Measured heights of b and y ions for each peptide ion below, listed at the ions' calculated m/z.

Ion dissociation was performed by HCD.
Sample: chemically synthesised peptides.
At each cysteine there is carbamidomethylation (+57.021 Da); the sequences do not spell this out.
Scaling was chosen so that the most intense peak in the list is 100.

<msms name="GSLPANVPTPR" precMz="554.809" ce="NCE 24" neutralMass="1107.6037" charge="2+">
<ms2>
  <ion mz="145.06" intensity="1" ion="b2"/>
  <ion mz="175.12" intensity="1" ion="y1"/>
  <ion mz="258.14" intensity="2" ion="b3"/>
  <ion mz="272.17" intensity="1" ion="y2"/>
  <ion mz="355.20" intensity="1" ion="b4"/>
  <ion mz="373.22" intensity="1" ion="y3"/>
  <ion mz="377.71" intensity="1" ion="y7++"/>
  <ion mz="426.23" intensity="100" ion="b5"/>
  <ion mz="426.24" intensity="100" ion="y8++"/>
  <ion mz="470.27" intensity="21" ion="y4"/>
  <ion mz="482.78" intensity="12" ion="y9++"/>
  <ion mz="540.28" intensity="1" ion="b6"/>
  <ion mz="569.34" intensity="3" ion="y5"/>
  <ion mz="639.35" intensity="2" ion="b7"/>
  <ion mz="683.38" intensity="5" ion="y6"/>
  <ion mz="736.40" intensity="1" ion="b8"/>
  <ion mz="754.42" intensity="3" ion="y7"/>
  <ion mz="837.45" intensity="1" ion="b9"/>
  <ion mz="851.47" intensity="33" ion="y8"/>
  <ion mz="934.50" intensity="1" ion="b10"/>
  <ion mz="964.56" intensity="1" ion="y9"/>
</ms2>
</msms>

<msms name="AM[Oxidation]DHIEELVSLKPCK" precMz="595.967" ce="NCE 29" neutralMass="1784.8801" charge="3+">
<ms2>
  <ion mz="147.11" intensity="7" ion="y1"/>
  <ion mz="219.08" intensity="4" ion="b2"/>
  <ion mz="266.65" intensity="2" ion="y4++"/>
  <ion mz="307.14" intensity="6" ion="y2"/>
  <ion mz="323.19" intensity="4" ion="y5++"/>
  <ion mz="334.11" intensity="3" ion="b3"/>
  <ion mz="357.15" intensity="2" ion="b6++"/>
  <ion mz="366.71" intensity="33" ion="y6++"/>
  <ion mz="404.20" intensity="80" ion="y3"/>
  <ion mz="416.24" intensity="23" ion="y7++"/>
  <ion mz="421.67" intensity="16" ion="b7++"/>
  <ion mz="471.17" intensity="6" ion="b4"/>
  <ion mz="472.78" intensity="7" ion="y8++"/>
  <ion mz="478.21" intensity="16" ion="b8++"/>
  <ion mz="527.75" intensity="4" ion="b9++"/>
  <ion mz="532.29" intensity="27" ion="y4"/>
  <ion mz="537.30" intensity="2" ion="y9++"/>
  <ion mz="571.26" intensity="5" ion="b10++"/>
  <ion mz="584.25" intensity="7" ion="b5"/>
  <ion mz="601.83" intensity="6" ion="y10++"/>
  <ion mz="645.38" intensity="19" ion="y5"/>
  <ion mz="658.37" intensity="6" ion="y11++"/>
  <ion mz="691.85" intensity="1" ion="b12++"/>
  <ion mz="713.29" intensity="9" ion="b6"/>
  <ion mz="726.90" intensity="8" ion="y12++"/>
  <ion mz="732.41" intensity="100" ion="y6"/>
  <ion mz="740.38" intensity="1" ion="b13++"/>
  <ion mz="784.41" intensity="17" ion="y13++"/>
  <ion mz="820.39" intensity="2" ion="b14++"/>
  <ion mz="831.48" intensity="26" ion="y7"/>
  <ion mz="842.33" intensity="59" ion="b7"/>
  <ion mz="857.93" intensity="1" ion="y14++"/>
  <ion mz="944.56" intensity="3" ion="y8"/>
  <ion mz="955.42" intensity="64" ion="b8"/>
  <ion mz="1054.49" intensity="8" ion="b9"/>
  <ion mz="1073.60" intensity="2" ion="y9"/>
  <ion mz="1141.52" intensity="3" ion="b10"/>
  <ion mz="1202.64" intensity="2" ion="y10"/>
  <ion mz="1254.60" intensity="1" ion="b11"/>
  <ion mz="1315.73" intensity="1" ion="y11"/>
</ms2>
</msms>

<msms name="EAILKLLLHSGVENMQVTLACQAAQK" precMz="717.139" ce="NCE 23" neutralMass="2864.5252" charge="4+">
<ms2>
  <ion mz="147.11" intensity="17" ion="y1"/>
  <ion mz="275.17" intensity="9" ion="y2"/>
  <ion mz="346.21" intensity="18" ion="y3"/>
  <ion mz="353.17" intensity="7" ion="y6++"/>
  <ion mz="388.69" intensity="10" ion="y7++"/>
  <ion mz="417.25" intensity="12" ion="y4"/>
  <ion mz="445.23" intensity="9" ion="y8++"/>
  <ion mz="495.76" intensity="19" ion="y9++"/>
  <ion mz="506.63" intensity="4" ion="b14+++"/>
  <ion mz="545.29" intensity="17" ion="y10++"/>
  <ion mz="545.30" intensity="17" ion="y5"/>
  <ion mz="550.31" intensity="4" ion="b15+++"/>
  <ion mz="592.99" intensity="16" ion="b16+++"/>
  <ion mz="609.32" intensity="4" ion="y11++"/>
  <ion mz="626.02" intensity="17" ion="b17+++"/>
  <ion mz="637.90" intensity="4" ion="b12++"/>
  <ion mz="659.70" intensity="45" ion="b18+++"/>
  <ion mz="697.39" intensity="6" ion="b19+++"/>
  <ion mz="702.42" intensity="6" ion="b13++"/>
  <ion mz="705.33" intensity="64" ion="y6"/>
  <ion mz="721.07" intensity="13" ion="b20+++"/>
  <ion mz="759.44" intensity="66" ion="b14++"/>
  <ion mz="774.42" intensity="6" ion="b21+++"/>
  <ion mz="776.37" intensity="95" ion="y7"/>
  <ion mz="813.77" intensity="4" ion="y22+++"/>
  <ion mz="824.96" intensity="26" ion="b15++"/>
  <ion mz="840.78" intensity="15" ion="b23+++"/>
  <ion mz="888.99" intensity="71" ion="b16++"/>
  <ion mz="889.46" intensity="100" ion="y8"/>
  <ion mz="938.52" intensity="31" ion="b17++"/>
  <ion mz="989.05" intensity="22" ion="b18++"/>
  <ion mz="990.50" intensity="59" ion="y9"/>
  <ion mz="1045.59" intensity="5" ion="b19++"/>
  <ion mz="1081.11" intensity="5" ion="b20++"/>
  <ion mz="1089.57" intensity="16" ion="y10"/>
  <ion mz="1217.63" intensity="4" ion="y11"/>
</ms2>
</msms>

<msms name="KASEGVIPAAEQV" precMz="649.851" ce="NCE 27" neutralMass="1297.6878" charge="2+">
<ms2>
  <ion mz="118.09" intensity="3" ion="y1"/>
  <ion mz="200.14" intensity="1" ion="b2"/>
  <ion mz="246.14" intensity="29" ion="y2"/>
  <ion mz="287.17" intensity="1" ion="b3"/>
  <ion mz="343.20" intensity="1" ion="b7++"/>
  <ion mz="375.19" intensity="6" ion="y3"/>
  <ion mz="391.72" intensity="7" ion="b8++"/>
  <ion mz="416.21" intensity="3" ion="b4"/>
  <ion mz="427.24" intensity="7" ion="b9++"/>
  <ion mz="446.22" intensity="3" ion="y4"/>
  <ion mz="462.76" intensity="14" ion="b10++"/>
  <ion mz="473.24" intensity="1" ion="b5"/>
  <ion mz="517.26" intensity="1" ion="y5"/>
  <ion mz="527.28" intensity="13" ion="b11++"/>
  <ion mz="572.30" intensity="24" ion="b6"/>
  <ion mz="591.31" intensity="4" ion="b12++"/>
  <ion mz="614.31" intensity="60" ion="y6"/>
  <ion mz="685.39" intensity="100" ion="b7"/>
  <ion mz="727.40" intensity="8" ion="y7"/>
  <ion mz="782.44" intensity="2" ion="b8"/>
  <ion mz="826.47" intensity="1" ion="y8"/>
  <ion mz="853.48" intensity="20" ion="b9"/>
  <ion mz="883.49" intensity="1" ion="y9"/>
  <ion mz="924.51" intensity="29" ion="b10"/>
  <ion mz="1053.56" intensity="28" ion="b11"/>
  <ion mz="1181.62" intensity="3" ion="b12"/>
</ms2>
</msms>

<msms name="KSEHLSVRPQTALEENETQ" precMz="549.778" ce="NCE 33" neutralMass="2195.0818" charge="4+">
<ms2>
  <ion mz="147.08" intensity="100" ion="y1"/>
  <ion mz="173.09" intensity="1" ion="b3++"/>
  <ion mz="216.13" intensity="1" ion="b2"/>
  <ion mz="241.62" intensity="1" ion="b4++"/>
  <ion mz="248.12" intensity="19" ion="y2"/>
  <ion mz="345.18" intensity="1" ion="b3"/>
  <ion mz="421.90" intensity="3" ion="b11+++"/>
  <ion mz="445.58" intensity="4" ion="b12+++"/>
  <ion mz="469.26" intensity="1" ion="b8++"/>
  <ion mz="482.24" intensity="4" ion="b4"/>
  <ion mz="483.27" intensity="1" ion="b13+++"/>
  <ion mz="526.29" intensity="2" ion="b14+++"/>
  <ion mz="569.30" intensity="1" ion="b15+++"/>
  <ion mz="581.82" intensity="2" ion="b10++"/>
  <ion mz="595.32" intensity="3" ion="b5"/>
  <ion mz="607.31" intensity="1" ion="b16+++"/>
  <ion mz="632.34" intensity="4" ion="b11++"/>
  <ion mz="650.33" intensity="3" ion="b17+++"/>
  <ion mz="667.86" intensity="18" ion="b12++"/>
  <ion mz="682.35" intensity="1" ion="b6"/>
  <ion mz="684.01" intensity="1" ion="b18+++"/>
  <ion mz="724.40" intensity="18" ion="b13++"/>
  <ion mz="781.42" intensity="1" ion="b7"/>
  <ion mz="788.93" intensity="19" ion="b14++"/>
  <ion mz="853.45" intensity="14" ion="b15++"/>
  <ion mz="910.47" intensity="9" ion="b16++"/>
  <ion mz="937.52" intensity="1" ion="b8"/>
  <ion mz="974.99" intensity="3" ion="b17++"/>
</ms2>
</msms>

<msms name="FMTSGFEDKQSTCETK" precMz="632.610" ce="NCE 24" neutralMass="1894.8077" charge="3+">
<ms2>
  <ion mz="147.11" intensity="9" ion="y1"/>
  <ion mz="248.16" intensity="12" ion="y2"/>
  <ion mz="279.12" intensity="18" ion="b2"/>
  <ion mz="380.16" intensity="2" ion="b3"/>
  <ion mz="548.75" intensity="3" ion="y9++"/>
  <ion mz="613.27" intensity="8" ion="y10++"/>
  <ion mz="686.81" intensity="4" ion="y11++"/>
  <ion mz="715.32" intensity="12" ion="y12++"/>
  <ion mz="725.31" intensity="5" ion="y6"/>
  <ion mz="758.83" intensity="19" ion="y13++"/>
  <ion mz="809.36" intensity="100" ion="y14++"/>
  <ion mz="853.37" intensity="3" ion="y7"/>
  <ion mz="874.88" intensity="12" ion="y15++"/>
</ms2>
</msms>

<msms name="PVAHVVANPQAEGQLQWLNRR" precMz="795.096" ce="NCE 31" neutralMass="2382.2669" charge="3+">
<ms2>
  <ion mz="175.12" intensity="30" ion="y1"/>
  <ion mz="197.13" intensity="20" ion="b2"/>
  <ion mz="268.17" intensity="10" ion="b3"/>
  <ion mz="405.22" intensity="22" ion="b4"/>
  <ion mz="504.29" intensity="14" ion="b5"/>
  <ion mz="585.83" intensity="14" ion="y9++"/>
  <ion mz="603.36" intensity="4" ion="b6"/>
  <ion mz="685.87" intensity="3" ion="y11++"/>
  <ion mz="788.44" intensity="4" ion="b8"/>
  <ion mz="798.42" intensity="28" ion="y13++"/>
  <ion mz="855.45" intensity="15" ion="y14++"/>
  <ion mz="885.49" intensity="5" ion="b9"/>
  <ion mz="890.96" intensity="42" ion="y15++"/>
  <ion mz="940.50" intensity="100" ion="y16++"/>
  <ion mz="990.03" intensity="61" ion="y17++"/>
  <ion mz="1058.56" intensity="12" ion="y18++"/>
  <ion mz="1094.08" intensity="12" ion="y19++"/>
</ms2>
</msms>

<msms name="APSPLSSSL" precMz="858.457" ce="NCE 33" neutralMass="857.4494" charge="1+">
<ms2>
  <ion mz="132.10" intensity="1" ion="y1"/>
  <ion mz="169.10" intensity="17" ion="b2"/>
  <ion mz="219.13" intensity="12" ion="y2"/>
  <ion mz="256.13" intensity="21" ion="b3"/>
  <ion mz="306.17" intensity="3" ion="y3"/>
  <ion mz="353.18" intensity="17" ion="b4"/>
  <ion mz="393.20" intensity="10" ion="y4"/>
  <ion mz="466.27" intensity="25" ion="b5"/>
  <ion mz="506.28" intensity="4" ion="y5"/>
  <ion mz="553.30" intensity="11" ion="b6"/>
  <ion mz="603.33" intensity="100" ion="y6"/>
  <ion mz="640.33" intensity="6" ion="b7"/>
  <ion mz="690.37" intensity="9" ion="y7"/>
  <ion mz="727.36" intensity="3" ion="b8"/>
  <ion mz="787.42" intensity="11" ion="y8"/>
</ms2>
</msms>

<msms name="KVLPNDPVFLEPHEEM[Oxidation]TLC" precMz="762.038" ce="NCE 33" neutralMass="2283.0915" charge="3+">
<ms2>
  <ion mz="179.05" intensity="100" ion="y1"/>
  <ion mz="228.17" intensity="2" ion="b2"/>
  <ion mz="292.13" intensity="9" ion="y2"/>
  <ion mz="334.19" intensity="1" ion="b6++"/>
  <ion mz="341.25" intensity="16" ion="b3"/>
  <ion mz="382.72" intensity="5" ion="b7++"/>
  <ion mz="393.18" intensity="1" ion="y3"/>
  <ion mz="432.25" intensity="1" ion="b8++"/>
  <ion mz="438.31" intensity="1" ion="b4"/>
  <ion mz="505.79" intensity="2" ion="b9++"/>
  <ion mz="552.35" intensity="1" ion="b5"/>
  <ion mz="562.33" intensity="1" ion="b10++"/>
  <ion mz="626.85" intensity="1" ion="b11++"/>
  <ion mz="667.38" intensity="19" ion="b6"/>
  <ion mz="743.91" intensity="2" ion="b13++"/>
  <ion mz="764.43" intensity="2" ion="b7"/>
  <ion mz="808.43" intensity="3" ion="b14++"/>
  <ion mz="863.50" intensity="8" ion="b8"/>
  <ion mz="872.95" intensity="5" ion="b15++"/>
  <ion mz="946.47" intensity="5" ion="b16++"/>
  <ion mz="996.99" intensity="3" ion="b17++"/>
  <ion mz="1010.57" intensity="3" ion="b9"/>
  <ion mz="1032.41" intensity="1" ion="y8"/>
  <ion mz="1053.53" intensity="1" ion="b18++"/>
  <ion mz="1078.51" intensity="1" ion="y18++"/>
  <ion mz="1123.65" intensity="2" ion="b10"/>
  <ion mz="1252.69" intensity="4" ion="b11"/>
</ms2>
</msms>

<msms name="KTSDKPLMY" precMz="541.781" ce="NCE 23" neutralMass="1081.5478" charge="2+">
<ms2>
  <ion mz="182.08" intensity="44" ion="y1"/>
  <ion mz="230.15" intensity="17" ion="b2"/>
  <ion mz="313.12" intensity="27" ion="y2"/>
  <ion mz="317.18" intensity="2" ion="b3"/>
  <ion mz="385.72" intensity="4" ion="b7++"/>
  <ion mz="432.21" intensity="18" ion="b4"/>
  <ion mz="451.24" intensity="100" ion="b8++"/>
  <ion mz="523.26" intensity="24" ion="y4"/>
  <ion mz="560.30" intensity="15" ion="b5"/>
  <ion mz="651.35" intensity="12" ion="y5"/>
  <ion mz="657.36" intensity="3" ion="b6"/>
  <ion mz="770.44" intensity="28" ion="b7"/>
  <ion mz="853.41" intensity="48" ion="y7"/>
  <ion mz="901.48" intensity="21" ion="b8"/>
  <ion mz="954.46" intensity="92" ion="y8"/>
</ms2>
</msms>

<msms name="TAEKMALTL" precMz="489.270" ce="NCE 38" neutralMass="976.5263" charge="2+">
<ms2>
  <ion mz="132.10" intensity="100" ion="y1"/>
  <ion mz="173.09" intensity="67" ion="b2"/>
  <ion mz="233.15" intensity="94" ion="y2"/>
  <ion mz="302.13" intensity="18" ion="b3"/>
  <ion mz="316.66" intensity="1" ion="b6++"/>
  <ion mz="417.27" intensity="2" ion="y4"/>
  <ion mz="430.23" intensity="17" ion="b4"/>
  <ion mz="561.27" intensity="29" ion="b5"/>
  <ion mz="632.31" intensity="62" ion="b6"/>
  <ion mz="676.41" intensity="6" ion="y6"/>
  <ion mz="745.39" intensity="19" ion="b7"/>
  <ion mz="805.45" intensity="4" ion="y7"/>
  <ion mz="846.44" intensity="2" ion="b8"/>
</ms2>
</msms>